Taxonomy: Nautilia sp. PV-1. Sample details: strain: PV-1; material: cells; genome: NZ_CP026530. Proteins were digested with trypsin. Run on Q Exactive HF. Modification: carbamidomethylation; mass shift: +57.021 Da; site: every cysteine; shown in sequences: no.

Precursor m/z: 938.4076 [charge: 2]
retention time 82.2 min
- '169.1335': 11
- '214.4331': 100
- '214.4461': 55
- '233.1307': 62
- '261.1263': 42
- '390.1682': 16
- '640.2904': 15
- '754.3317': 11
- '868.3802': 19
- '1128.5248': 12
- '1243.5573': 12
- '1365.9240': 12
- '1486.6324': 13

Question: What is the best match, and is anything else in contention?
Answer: M(+15.99)LENEDFINNNYDTK - high

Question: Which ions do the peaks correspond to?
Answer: a2 = 233.13, b2 = 261.13, b3 = 390.17, y5 = 640.29, y6 = 754.33, y7 = 868.38, y9 = 1128.52, y10 = 1243.56, y12 = 1486.63

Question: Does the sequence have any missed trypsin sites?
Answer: None.